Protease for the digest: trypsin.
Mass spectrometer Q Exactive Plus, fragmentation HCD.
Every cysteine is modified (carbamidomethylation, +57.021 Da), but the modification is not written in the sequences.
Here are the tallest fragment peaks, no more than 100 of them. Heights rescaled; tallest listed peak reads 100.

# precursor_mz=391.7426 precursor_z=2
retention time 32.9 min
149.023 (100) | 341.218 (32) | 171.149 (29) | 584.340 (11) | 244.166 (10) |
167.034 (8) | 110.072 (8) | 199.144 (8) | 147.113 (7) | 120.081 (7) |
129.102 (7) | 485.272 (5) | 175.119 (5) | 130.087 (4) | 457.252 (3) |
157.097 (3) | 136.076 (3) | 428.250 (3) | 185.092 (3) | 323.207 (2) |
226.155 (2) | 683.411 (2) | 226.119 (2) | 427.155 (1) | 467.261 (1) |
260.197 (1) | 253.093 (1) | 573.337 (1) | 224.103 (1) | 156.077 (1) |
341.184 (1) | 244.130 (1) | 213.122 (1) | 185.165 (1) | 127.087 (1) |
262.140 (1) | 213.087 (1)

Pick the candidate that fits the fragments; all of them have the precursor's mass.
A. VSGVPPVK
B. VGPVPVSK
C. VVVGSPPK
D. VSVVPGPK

C. Compare the matched b and y ions: 3 for A, 3 for B, 8 for C and 3 for D.

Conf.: 99%
Fragment matches: y3 (341.218) | a2 (171.149) | y6 (584.340) | y2 (244.166) | b2 (199.144) | y1 (147.113) | y1-H2O (129.102) | y5 (485.272) | y1-NH3 (130.087) | y4 (428.250) | y3-H2O (323.207) | y2-H2O (226.155) | y7 (683.411) | internal-VGS-H2O (226.119) | y5-H2O (467.261) | internal-VGSP (341.184) | internal-VGS (244.130)